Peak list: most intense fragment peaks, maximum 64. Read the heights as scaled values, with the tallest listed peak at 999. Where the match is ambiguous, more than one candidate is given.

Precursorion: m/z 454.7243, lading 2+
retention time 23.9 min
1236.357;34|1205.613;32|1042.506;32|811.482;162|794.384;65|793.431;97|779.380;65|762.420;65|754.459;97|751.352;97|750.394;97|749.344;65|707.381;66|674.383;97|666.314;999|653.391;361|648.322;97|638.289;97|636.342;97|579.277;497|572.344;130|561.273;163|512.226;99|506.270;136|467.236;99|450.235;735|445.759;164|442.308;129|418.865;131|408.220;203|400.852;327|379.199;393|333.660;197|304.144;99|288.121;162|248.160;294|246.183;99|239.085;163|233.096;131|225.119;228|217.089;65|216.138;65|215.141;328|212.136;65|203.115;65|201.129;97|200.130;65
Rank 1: ELSEAMTK (0.99)
Formula: C37H65N9O15S | Monoisotopic mass: 907.4321 Da | Precursor mass error: +2.2 ppm | Intensity explained: 48% | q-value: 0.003 | Neutral mass: 907.434 Da
Peak assignments:
1236.357;34 = unassigned|1205.613;32 = unassigned|1042.506;32 = unassigned|811.482;162 = unassigned|794.384;65 = unassigned|793.431;97 = unassigned|779.380;65 = unassigned|762.420;65 = unassigned|754.459;97 = unassigned|751.352;97 = unassigned|750.394;97 = unassigned|749.344;65 = unassigned|707.381;66 = unassigned|674.383;97 = unassigned|666.314;999 = y(6)|653.391;361 = unassigned|648.322;97 = unassigned|638.289;97 = unassigned|636.342;97 = unassigned|579.277;497 = y(5)|572.344;130 = unassigned|561.273;163 = y(5)-18|512.226;99 = b(5)-18|506.270;136 = unassigned|467.236;99 = unassigned|450.235;735 = y(4)|445.759;164 = unassigned|442.308;129 = unassigned|418.865;131 = unassigned|408.220;203 = unassigned|400.852;327 = unassigned|379.199;393 = y(3)|333.660;197 = y(6)^2+|304.144;99 = unassigned|288.121;162 = unassigned|248.160;294 = y(2)|246.183;99 = unassigned|239.085;163 = unassigned|233.096;131 = internal MT|225.119;228 = unassigned|217.089;65 = unassigned|216.138;65 = unassigned|215.141;328 = a(2)|212.136;65 = unassigned|203.115;65 = unassigned|201.129;97 = unassigned|200.130;65 = unassigned

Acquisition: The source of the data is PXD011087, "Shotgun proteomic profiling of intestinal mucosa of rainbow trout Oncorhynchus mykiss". Source species: Oncorhynchus mykiss. Sample conditions: material: posterior intestinal mucosa; treatment: Yersinia ruckeri biotype 2 (A7959-11) bath exposure; time: 3 days post exposure; extract: FASP tryptic digest. The proteins underwent trypsin digestion. The measurements were made on TripleTOF 5600.